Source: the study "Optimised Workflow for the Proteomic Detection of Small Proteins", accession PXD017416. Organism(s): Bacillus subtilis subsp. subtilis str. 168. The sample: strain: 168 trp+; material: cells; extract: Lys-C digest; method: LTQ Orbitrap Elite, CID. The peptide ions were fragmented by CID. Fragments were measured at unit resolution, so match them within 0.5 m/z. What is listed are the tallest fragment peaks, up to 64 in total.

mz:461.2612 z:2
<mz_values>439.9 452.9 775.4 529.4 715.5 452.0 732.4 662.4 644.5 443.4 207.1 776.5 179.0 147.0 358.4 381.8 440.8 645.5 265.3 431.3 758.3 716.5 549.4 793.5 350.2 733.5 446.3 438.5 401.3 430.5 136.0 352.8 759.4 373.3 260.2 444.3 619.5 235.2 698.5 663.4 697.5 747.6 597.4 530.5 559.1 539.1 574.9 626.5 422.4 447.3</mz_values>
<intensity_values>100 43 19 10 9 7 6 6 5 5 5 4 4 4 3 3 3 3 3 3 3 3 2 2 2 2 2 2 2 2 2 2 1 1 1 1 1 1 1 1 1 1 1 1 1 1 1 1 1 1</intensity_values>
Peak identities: {"147.0": "y1 +K", "529.4": "y4 +RLL", "265.3": "y4^2", "644.5": "y5 +D", "715.5": "y6 +A", "358.4": "y6^2", "207.1": "b1 +[Carbamyl]-Y", "549.4": "b4 +ADR", "662.4": "b5 +L", "775.4": "b6 +L", "758.3": "b6-NH3", "179.0": "a1", "530.5": "y4 isotope", "663.4": "b5 isotope", "716.5": "y6 isotope", "759.4": "b6-NH3 isotope", "776.5": "b6 isotope"}
Peptide candidates:
  [Carbamyl]-YADRLLK	85%
Modifications: carbamylation on the N-terminus
Monoisotopic mass: 920.5080 Da
Precursor mass error: -0.1 ppm
Explained intensity: 29%
Bond coverage: 6 of 6
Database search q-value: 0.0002
Protein: Methionine--tRNA ligase (metG, P37465)
Protein positions: 180-186
Organism: Bacillus subtilis
Observed mass: 920.508 Da
Stretches of unproven order: none